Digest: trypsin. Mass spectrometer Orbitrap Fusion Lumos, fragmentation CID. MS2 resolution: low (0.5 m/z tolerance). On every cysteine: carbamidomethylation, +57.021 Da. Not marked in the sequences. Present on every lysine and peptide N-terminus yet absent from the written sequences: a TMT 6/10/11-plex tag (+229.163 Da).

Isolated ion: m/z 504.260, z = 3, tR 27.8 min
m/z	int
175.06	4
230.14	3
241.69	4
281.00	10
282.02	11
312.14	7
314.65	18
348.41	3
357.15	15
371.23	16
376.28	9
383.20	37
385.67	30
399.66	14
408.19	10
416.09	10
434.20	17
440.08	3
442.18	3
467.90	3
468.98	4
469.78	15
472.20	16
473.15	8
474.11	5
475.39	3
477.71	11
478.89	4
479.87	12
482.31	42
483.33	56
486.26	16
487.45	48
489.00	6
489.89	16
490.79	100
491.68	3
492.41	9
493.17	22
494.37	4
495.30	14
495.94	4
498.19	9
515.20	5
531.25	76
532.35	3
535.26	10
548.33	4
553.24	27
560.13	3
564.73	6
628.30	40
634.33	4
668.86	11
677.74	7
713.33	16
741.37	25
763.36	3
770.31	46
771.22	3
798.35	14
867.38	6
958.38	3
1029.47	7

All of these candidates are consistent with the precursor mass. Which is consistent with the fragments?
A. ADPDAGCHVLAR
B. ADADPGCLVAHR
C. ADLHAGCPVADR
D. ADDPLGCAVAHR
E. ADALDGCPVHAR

The peptide is ADDPLGCAVAHR (D). A count of matched b and y ions gives 7 for A, 10 for B, 7 for C, 21 for D and 9 for E.

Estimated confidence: 99%
Matched peaks: 175.06 = y1, 241.69 = y4(2+), 312.14 = y2, 314.65 = b4(2+), 357.15 = y6(2+), 371.23 = b5(2+), 383.20 = y3, 385.67 = y7(2+), 399.66 = b6(2+), 416.09 = b2, 442.18 = y8(2+), 479.87 = b7(2+), 482.31 = y4, 490.79 = y9(2+), 498.19 = precursor-18(3+), 515.20 = b8(2+), 531.25 = b3, 532.35 = b3+i, 535.26 = y5-18, 548.33 = y10(2+), 553.24 = y5, 564.73 = b9(2+), 628.30 = b4, 668.86 = b11(2+), 713.33 = y6, 741.37 = b5, 770.31 = y7, 771.22 = y7+i, 798.35 = b6, 958.38 = b7, 1029.47 = b8